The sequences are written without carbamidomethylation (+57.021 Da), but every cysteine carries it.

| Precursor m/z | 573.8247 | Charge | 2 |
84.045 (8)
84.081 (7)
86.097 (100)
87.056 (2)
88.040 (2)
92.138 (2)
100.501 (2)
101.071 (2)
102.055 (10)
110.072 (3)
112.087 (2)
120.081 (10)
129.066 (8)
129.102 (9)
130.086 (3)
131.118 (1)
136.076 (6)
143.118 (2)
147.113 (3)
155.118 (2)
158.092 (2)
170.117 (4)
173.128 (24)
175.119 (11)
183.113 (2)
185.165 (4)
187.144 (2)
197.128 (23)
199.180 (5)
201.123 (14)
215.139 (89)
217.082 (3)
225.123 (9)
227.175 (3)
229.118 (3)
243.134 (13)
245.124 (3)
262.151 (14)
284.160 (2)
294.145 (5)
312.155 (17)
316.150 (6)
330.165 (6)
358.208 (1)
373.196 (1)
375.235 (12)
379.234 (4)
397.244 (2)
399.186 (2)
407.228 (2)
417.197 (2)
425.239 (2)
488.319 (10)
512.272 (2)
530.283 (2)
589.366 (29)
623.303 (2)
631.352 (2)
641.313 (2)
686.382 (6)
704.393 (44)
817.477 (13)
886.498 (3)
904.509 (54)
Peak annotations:
84.045  immonium E-H2O
86.097  immonium L/I
88.040  immonium D
102.055  a(1)
112.087  immonium R-NH3
158.092  y(1)-NH3
173.128  int IS-CO
175.119  y(1)
183.113  int IS-H2O
199.180  int LI-CO
201.123  int IS
215.139  a(2)
217.082  int DT
225.123  b(2)-H2O
227.175  int LI
229.118  int LD
243.134  b(2)
245.124  y(2)-NH3
262.151  y(2)
312.155  b(3)-H2O
316.150  int SLD
330.165  b(3)
358.208  y(3)-NH3
375.235  y(3)
417.197  int SLDT
425.239  b(4)-H2O
488.319  y(4)
589.366  y(5)
641.313  b(6)-H2O
686.382  y(6)-H2O
704.393  y(6)
817.477  y(7)
886.498  y(8)-H2O
904.509  y(8)
Suggested sequence: EISLDTLISR, confident, 99%
Molecular formula: C49H87N13O18
Calculated monoisotopic mass: 1145.6292 Da
Source protein: Histidine--tRNA ligase (hisS, A3DF35)
Residues: 405-414
Measured neutral mass: 1145.635 Da
Stretches of unproven order: E1-I2

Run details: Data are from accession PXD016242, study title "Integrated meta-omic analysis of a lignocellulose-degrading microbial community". Experimental condition: organism: SEM1b microbial consortium (Ruminiclostridium thermocellum, Coprothermobacter proteolyticus, Methanothermobacter thermautotrophicus and others); material: cells from culture; medium: spruce cellulose medium; time: 23 h. Digestion of the proteins employed trypsin. Instrument: Q Exactive, HCD.